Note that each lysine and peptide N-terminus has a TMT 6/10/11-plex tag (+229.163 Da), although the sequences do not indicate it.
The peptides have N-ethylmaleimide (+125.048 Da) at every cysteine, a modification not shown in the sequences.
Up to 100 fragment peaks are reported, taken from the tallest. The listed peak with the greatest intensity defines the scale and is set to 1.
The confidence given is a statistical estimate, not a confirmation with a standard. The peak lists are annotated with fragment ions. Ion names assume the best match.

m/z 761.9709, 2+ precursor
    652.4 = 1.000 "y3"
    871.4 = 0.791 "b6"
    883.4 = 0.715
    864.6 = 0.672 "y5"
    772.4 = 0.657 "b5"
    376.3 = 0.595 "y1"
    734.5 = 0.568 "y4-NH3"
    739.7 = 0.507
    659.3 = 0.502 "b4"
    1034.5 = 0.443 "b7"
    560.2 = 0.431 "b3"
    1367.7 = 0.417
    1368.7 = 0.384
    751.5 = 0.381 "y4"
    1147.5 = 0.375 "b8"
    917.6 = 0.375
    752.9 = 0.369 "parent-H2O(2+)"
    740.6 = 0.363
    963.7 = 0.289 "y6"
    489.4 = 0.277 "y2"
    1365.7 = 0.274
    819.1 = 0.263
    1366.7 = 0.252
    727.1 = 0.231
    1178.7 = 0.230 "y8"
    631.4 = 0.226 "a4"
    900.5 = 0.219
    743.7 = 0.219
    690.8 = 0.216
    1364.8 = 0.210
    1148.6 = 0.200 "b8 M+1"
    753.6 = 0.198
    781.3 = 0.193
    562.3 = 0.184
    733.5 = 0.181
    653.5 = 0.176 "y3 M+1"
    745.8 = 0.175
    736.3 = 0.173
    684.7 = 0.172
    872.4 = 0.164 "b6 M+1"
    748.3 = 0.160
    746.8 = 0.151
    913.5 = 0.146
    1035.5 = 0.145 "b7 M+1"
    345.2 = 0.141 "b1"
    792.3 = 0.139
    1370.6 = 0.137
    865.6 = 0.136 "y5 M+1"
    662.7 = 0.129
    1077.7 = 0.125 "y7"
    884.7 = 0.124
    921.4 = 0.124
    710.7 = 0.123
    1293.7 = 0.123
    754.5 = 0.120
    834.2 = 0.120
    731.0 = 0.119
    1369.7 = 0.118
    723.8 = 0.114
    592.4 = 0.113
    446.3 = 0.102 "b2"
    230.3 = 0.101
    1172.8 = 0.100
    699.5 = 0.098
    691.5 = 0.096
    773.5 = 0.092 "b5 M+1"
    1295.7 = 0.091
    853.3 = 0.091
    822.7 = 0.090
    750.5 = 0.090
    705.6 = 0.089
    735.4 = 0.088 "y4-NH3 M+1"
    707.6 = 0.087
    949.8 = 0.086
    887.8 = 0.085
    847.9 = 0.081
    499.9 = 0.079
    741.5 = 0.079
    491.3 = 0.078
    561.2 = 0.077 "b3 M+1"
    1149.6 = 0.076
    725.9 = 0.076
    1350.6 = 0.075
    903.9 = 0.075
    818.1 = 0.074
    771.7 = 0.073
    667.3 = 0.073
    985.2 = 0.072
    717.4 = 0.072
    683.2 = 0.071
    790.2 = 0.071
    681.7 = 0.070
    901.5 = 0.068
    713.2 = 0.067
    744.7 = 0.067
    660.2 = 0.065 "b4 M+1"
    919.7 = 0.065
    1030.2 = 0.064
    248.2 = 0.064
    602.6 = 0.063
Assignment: DTNVLVYIK
ID confidence: 0.99
Mods: only the fixed ones | Formula: C65[13C]8H121N13[15N]2O19 | Theoretical neutral mass: 1521.9172 Da | Precursor error: +6.6 ppm | Matched intensity: 46% | Bond coverage: 8 of 8 | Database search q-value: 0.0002 | Neutral mass: 1521.927 Da | Residues the ladder does not order: none

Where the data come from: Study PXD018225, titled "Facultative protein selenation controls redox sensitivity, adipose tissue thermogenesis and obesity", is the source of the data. The sample analysed here came from Mus musculus. Enzyme: trypsin. MS2 spectra: CID, acquired on LTQ Orbitrap Velos. Fragment masses are of low resolution, good to about 0.5 m/z.